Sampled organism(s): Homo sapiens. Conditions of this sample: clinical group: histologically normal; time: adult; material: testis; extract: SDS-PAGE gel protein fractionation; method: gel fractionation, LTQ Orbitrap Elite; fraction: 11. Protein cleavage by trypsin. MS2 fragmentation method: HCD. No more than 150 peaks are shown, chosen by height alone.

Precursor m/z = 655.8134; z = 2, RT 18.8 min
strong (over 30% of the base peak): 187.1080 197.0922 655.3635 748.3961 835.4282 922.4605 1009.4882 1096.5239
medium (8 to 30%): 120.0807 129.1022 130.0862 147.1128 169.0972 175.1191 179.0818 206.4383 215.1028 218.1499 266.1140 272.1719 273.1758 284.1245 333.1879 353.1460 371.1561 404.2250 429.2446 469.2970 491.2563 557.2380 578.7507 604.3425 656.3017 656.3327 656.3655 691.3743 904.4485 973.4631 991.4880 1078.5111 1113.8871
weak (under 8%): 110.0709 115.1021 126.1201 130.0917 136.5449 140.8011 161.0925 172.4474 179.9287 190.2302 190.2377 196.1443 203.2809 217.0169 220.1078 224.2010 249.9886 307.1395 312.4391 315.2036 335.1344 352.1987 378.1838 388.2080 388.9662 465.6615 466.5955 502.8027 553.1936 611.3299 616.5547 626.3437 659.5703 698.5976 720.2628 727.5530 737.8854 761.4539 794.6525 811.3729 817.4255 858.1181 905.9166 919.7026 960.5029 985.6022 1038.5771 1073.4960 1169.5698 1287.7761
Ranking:
#1 (ac)-ATSSSSGSLSATGR | almost certain
Modified residues: acetylation on the N-terminus
Calculated mass: 1309.6110 Da
Precursor error: +1.0 ppm
Protein: Lamin-B2 (LMNB2, Q03252)
Residues: 417-430
Species: Homo sapiens
Order not fixed by the main ion series: A1-T2, T12-G13
Matched peaks: 175.1191 y1, 187.1080 a2, 197.0922 b2-18, 215.1028 b2, 284.1245 b3-18, 333.1879 y3, 371.1561 b4-18, 404.2250 y4, 491.2563 y5, 604.3425 y6, 691.3743 y7, 748.3961 y8, 835.4282 y9, 904.4485 y10-18, 922.4605 y10, 991.4880 y11-18, 1009.4882 y11, 1078.5111 y12-18, 1096.5239 y12